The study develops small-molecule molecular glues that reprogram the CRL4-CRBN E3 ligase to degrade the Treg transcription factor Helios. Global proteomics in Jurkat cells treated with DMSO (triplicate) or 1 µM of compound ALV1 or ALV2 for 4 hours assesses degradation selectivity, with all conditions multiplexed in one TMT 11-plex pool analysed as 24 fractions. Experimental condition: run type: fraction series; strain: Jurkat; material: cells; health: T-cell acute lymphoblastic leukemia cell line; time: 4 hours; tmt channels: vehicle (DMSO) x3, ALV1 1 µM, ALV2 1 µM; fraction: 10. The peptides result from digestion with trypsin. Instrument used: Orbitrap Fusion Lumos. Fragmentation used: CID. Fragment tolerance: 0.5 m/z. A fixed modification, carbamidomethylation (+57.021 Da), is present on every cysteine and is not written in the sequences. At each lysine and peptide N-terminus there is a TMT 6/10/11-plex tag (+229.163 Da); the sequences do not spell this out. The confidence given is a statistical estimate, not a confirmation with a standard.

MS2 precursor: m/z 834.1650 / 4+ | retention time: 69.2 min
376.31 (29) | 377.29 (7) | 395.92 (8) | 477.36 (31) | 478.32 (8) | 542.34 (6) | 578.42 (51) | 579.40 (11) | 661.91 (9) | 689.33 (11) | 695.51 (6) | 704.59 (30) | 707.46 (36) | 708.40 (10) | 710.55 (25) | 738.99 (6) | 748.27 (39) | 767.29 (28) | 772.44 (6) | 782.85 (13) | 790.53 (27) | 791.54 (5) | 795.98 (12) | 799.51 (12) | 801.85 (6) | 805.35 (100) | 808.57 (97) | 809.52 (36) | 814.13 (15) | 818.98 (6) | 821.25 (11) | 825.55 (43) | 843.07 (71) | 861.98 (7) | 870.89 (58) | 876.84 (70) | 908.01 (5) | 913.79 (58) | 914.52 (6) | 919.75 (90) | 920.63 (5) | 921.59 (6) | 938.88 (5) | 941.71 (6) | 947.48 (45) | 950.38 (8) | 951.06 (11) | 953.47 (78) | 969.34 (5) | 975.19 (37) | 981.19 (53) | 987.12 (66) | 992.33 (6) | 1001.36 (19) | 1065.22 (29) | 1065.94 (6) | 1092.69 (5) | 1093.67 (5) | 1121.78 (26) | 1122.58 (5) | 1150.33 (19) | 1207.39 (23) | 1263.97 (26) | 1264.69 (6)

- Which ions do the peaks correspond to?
  y1 +K = 376.31 | y2 +T = 477.36 | y3 +T = 578.42 | y4 +E = 707.46 | y5 +T = 808.57 | y6 +I = 921.59 | y8 +GN = 1092.69 | b14(2+) = 1001.36 | b15(2+) +Q = 1065.22 | b15(3+) = 710.55 | b16(2+) +L = 1121.78 | b16(3+) = 748.27 | b17(2+) +G = 1150.33 | b17(3+) = 767.29 | b18(2+) +N = 1207.39 | b18(3+) = 805.35 | b19(2+) +I = 1263.97 | b19(3+) = 843.07 | b21(3+) +TE = 919.75 | b22(3+) +T = 953.47 | y5-H2O = 790.53 | b12(2+) or b20(3+) = 876.84 | b13(2+) or y22(3+) = 950.38 | y1 M+1 = 377.29 | y2 M+1 = 478.32 | y3 M+1 = 579.40 | y4 M+1 = 708.40 | y5 M+1 = 809.52

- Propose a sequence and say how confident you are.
  QQHEM[Oxidation]CLNHSNQFTQLGNITETTK, confident

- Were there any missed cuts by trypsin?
  Missed cleavages: none.

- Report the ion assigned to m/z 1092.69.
  m/z 1092.69: y8, the last 8 residues (GNITETTK), charge 1+.